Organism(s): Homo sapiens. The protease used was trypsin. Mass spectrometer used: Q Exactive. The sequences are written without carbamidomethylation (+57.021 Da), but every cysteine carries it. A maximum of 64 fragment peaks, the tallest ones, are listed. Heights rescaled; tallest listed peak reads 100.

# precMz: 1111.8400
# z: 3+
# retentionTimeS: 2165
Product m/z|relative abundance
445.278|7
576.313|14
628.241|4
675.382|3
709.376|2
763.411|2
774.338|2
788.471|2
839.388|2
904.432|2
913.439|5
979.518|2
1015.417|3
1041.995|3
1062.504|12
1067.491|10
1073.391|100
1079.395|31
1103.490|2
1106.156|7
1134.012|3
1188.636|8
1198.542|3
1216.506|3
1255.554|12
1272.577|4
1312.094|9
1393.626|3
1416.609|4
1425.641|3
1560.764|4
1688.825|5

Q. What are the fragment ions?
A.
ion	m/z
y4	445.278
y5 +M	576.313
y6 +V	675.382
y7 +L	788.471
y11	1188.636
y14 +ENE	1560.764
y15 +Q	1688.825
y16^2 +H	913.439
y18^2 +EQ	1041.995
y16-H2O^2	904.432
y20-H3PO4^2	1134.012
y21-H3PO4^2	1198.542
y22-H3PO4^2	1255.554
y23-H3PO4^2	1312.094
y24-NH3^2	1416.609
b6-NH3	709.376
b19-H3PO4^2	1103.490
prec-NH3^3	1106.156

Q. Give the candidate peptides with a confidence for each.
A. QLQDKLNES(+79.97)DEQHQENEGTNQLVMGIQK
How sure: secure, 99%
Could also be: -